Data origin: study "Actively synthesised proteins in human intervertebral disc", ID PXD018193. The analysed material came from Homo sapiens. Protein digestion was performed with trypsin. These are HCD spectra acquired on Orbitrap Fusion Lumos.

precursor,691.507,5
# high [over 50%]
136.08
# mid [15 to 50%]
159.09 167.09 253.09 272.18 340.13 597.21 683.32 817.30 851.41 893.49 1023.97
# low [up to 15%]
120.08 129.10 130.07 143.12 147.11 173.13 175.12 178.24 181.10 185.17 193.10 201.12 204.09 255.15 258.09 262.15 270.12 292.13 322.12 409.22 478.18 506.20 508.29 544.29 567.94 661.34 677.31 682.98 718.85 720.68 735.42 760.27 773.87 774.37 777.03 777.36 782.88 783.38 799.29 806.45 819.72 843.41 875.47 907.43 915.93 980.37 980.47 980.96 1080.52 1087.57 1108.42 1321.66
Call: DHSPC[+57.0215]YGYQWLSEEHQDAYH[+57.0215]SANLVFSR
Certainty: 90%
Other candidates: none
Mods: carbamidomethylation on C5 and carbamidomethylation on H20
Molecular formula: C152H209N43O49S
Theoretical neutral mass: 3452.4905 Da
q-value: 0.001
Neutral mass: 3452.499 Da
Order not shown by the fragments: D1-H2, P4-C5, S12-E13, A18-Y19, N23-L24
Peaks accounted for: imm. F (120.08) | imm. Y (136.08) | imm. W (159.09) | int(LS-CO) (173.13) | y1 (175.12) | int(LS) (201.12) | b2 (253.09) | int(PC[+57.0215]) (258.09) | y2 (262.15) | int(YQ) (292.13) | b3-H2O (322.12) | b3 (340.13) | y3 (409.22) | int(PC[+57.0215]YG) (478.18) | y4 (508.29) | y9²⁺ (544.29) | y14³⁺ (567.94) | b5 (597.21) | y11²⁺ (661.34) | y17³⁺ (682.98) | y17³⁺ M+1 (683.32) | y12²⁺ (718.85) | y18³⁺ (720.68) | y6 (735.42) | b6 (760.27) | y13-H2O²⁺ (773.87) | y13-NH3²⁺ (774.37) | y13²⁺ (782.88) | y13²⁺ M+1 (783.38) | b7-H2O (799.29) | y7 (806.45) | b7 (817.30) | y14²⁺ (851.41) | y8-H2O (875.47) | y8 (893.49) | y15-NH3²⁺ (907.43) | y15²⁺ (915.93) | b8 (980.37) | y17²⁺ (1023.97) | y18²⁺ (1080.52) | y9 (1087.57) | b9 (1108.42) | y11 (1321.66)